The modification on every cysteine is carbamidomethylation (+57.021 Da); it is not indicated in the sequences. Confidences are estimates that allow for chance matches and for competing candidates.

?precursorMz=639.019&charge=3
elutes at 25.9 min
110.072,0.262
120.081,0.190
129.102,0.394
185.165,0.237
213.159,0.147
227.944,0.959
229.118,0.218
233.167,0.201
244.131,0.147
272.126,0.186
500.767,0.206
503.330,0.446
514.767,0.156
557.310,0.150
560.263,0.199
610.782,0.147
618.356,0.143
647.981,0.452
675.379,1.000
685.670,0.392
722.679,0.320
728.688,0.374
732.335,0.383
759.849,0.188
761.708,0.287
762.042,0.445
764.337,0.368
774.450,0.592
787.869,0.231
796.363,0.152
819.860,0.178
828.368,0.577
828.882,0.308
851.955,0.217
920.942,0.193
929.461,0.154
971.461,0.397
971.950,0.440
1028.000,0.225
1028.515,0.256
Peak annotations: y(4) = 503.330; y(5) = 618.356; y(6) = 675.379; y(7) = 774.450; y(15)++ = 851.955; b(2) = 213.159; b(9) = 1028.515; b(9)++ = 514.767; a(2) = 185.165; VGN[Deamidated] internal = 272.126; immonium H = 110.072
Best candidate: VLKSHGQDYLVGN[Deamidated]KLSR
Match confidence: probable, 85%
Could also be: other [outside chance, 15%]
Mods: deamidation on N13
Chemical formula: C84H139N25O26
Calculated mass: 1914.0323 Da
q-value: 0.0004
Measured neutral mass: 1914.035 Da
Order not shown by the fragments: V1-L2, K3-Y9, K14-R17

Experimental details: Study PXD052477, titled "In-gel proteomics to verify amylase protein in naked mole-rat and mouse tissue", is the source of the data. Species in the dataset: Mus musculus and Heterocephalus glaber. The digesting enzyme was trypsin. How were the spectra acquired? On Orbitrap Exploris 480, using HCD.